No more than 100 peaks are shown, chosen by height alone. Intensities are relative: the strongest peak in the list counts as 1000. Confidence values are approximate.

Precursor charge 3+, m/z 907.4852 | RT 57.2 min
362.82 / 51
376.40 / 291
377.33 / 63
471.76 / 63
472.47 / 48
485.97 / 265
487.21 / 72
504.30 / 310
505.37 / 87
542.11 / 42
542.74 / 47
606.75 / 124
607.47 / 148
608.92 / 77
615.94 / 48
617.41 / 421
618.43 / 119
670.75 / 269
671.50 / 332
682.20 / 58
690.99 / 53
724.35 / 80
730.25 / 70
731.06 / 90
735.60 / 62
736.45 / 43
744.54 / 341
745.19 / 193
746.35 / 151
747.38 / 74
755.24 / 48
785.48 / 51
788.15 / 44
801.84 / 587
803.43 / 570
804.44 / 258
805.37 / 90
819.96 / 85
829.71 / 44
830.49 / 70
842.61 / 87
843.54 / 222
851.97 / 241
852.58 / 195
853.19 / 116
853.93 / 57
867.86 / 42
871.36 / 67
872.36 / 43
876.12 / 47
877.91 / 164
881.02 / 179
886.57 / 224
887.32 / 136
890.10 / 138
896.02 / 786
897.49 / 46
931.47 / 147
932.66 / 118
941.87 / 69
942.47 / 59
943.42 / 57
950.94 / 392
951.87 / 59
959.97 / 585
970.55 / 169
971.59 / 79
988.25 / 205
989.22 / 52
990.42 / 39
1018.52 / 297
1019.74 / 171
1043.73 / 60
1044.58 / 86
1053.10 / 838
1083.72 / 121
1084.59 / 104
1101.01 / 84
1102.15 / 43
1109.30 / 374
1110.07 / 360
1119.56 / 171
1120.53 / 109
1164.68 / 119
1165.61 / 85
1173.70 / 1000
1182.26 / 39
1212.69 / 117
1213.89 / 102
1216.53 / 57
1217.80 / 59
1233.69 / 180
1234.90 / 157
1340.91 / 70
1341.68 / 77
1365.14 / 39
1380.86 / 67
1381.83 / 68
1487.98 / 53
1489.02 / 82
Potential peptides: {"(tmt)-EIHDFVLEQFNTSQGELQK(tmt)": "confident, 99%"}
PTMs: a TMT 6/10/11-plex tag on the N-terminus and a TMT 6/10/11-plex tag on K19
Elemental formula: C116[13C]8H192N28[15N]2O38
Calculated monoisotopic mass: 2719.4223 Da
Error: +4.2 ppm
Intensity explained: 49%
Bond coverage: 15 of 18
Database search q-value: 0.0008
Protein match: Phosphatidylinositol 4-kinase alpha (PI4KA, P42356)
Residues: 398-416
Taxon: Homo sapiens
Ions assigned: b11++ 801.84, b14++ 959.97, y5 803.43, y3 617.41, b14-H2O++ or b14-NH3++ 950.94, b17++ 1109.30, b10++ 744.54, y2 504.30, y7 1018.52, y1 376.40, b9++ 670.75, b6++ 485.97, y5 isotope 804.44, b12++ 851.97, b13-H2O++ 886.57, b15++ 988.25, y9 1233.69, y8 1119.56, b6 970.55, y6 931.47, b8++ 606.75, b7 1083.72, y3 isotope 618.43, b8 1212.69, y8 isotope 1120.53, b7 isotope 1084.59, y2 isotope 505.37, b4 724.35, b6 isotope 971.59, y10 isotope 1381.83, y10 1380.86, b5 871.36, y1 isotope 377.33, a6 942.47, y10++ 690.99, b4++ 362.82, y5-H2O 785.48, y13++ 876.12, b5 isotope 872.36

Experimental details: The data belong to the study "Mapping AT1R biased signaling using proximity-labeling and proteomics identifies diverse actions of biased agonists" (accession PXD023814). The origin of the sample is Homo sapiens. Sample conditions: material: cells (streptavidin-enriched proximity-labeled proteins); genotype: doxycycline-inducible AT1R-APEX overexpression; extract: biotin-streptavidin enrichment; method: TMT multiplexed labeling, Orbitrap. The protease here was trypsin. Fragmentation was carried out by CID. Fragment tolerance: 0.5 m/z.